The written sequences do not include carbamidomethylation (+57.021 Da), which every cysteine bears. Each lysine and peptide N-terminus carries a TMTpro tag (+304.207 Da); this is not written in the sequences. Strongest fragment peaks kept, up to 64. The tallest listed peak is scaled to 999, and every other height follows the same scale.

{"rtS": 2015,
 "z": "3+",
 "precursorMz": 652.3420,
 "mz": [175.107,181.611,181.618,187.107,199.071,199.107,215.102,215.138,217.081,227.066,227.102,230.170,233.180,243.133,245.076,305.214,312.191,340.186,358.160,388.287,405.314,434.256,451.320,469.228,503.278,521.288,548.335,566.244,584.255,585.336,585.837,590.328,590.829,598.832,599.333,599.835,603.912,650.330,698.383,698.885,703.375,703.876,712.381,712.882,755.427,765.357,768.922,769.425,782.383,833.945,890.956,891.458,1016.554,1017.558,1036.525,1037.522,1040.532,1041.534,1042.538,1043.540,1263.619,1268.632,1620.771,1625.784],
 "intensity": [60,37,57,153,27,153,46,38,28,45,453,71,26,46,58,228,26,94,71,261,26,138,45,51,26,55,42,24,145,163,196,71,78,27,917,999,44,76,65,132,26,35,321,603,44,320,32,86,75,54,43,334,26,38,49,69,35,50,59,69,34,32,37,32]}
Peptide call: ESEDKPEIEDVG
Probability: 0.99
Other candidates: n/a
Mods: only the fixed ones; Precursor error: +0.7 ppm; Share of listed intensity explained: 49%; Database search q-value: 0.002; Protein: Heat shock protein HSP 90-alpha (HSP90AA1, P07900); Residues: 251-262; Organism: Homo sapiens; Precursor neutral mass: 1954.004 Da; Termini: one end was not made by the enzyme
Explained peaks: [(175.11, "y(2)"), (434.26, "b(1)"), (521.29, "b(2)"), (650.33, "b(3)"), (765.36, "b(4)"), (599.33, "b(5)^2+"), (712.38, "b(7)^2+"), (768.92, "b(8)^2+"), (890.96, "b(10)^2+"), (503.28, "b(2)-18"), (590.33, "b(5)-18^2+"), (703.38, "b(7)-18^2+"), (340.19, "internal PEI"), (358.16, "internal IED"), (469.23, "internal PEIE"), (584.26, "internal PEIED"), (305.21, "whole tag"), (590.83, "b(5)-18^2+ 13C"), (599.84, "b(5)^2+ 13C"), (703.88, "b(7)-18^2+ 13C")]

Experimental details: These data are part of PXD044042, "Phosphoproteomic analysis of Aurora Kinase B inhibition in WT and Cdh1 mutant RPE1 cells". The sample originates from Homo sapiens. Proteins were subjected to digestion with trypsin. Mass spectrometer Orbitrap Eclipse, fragmentation HCD.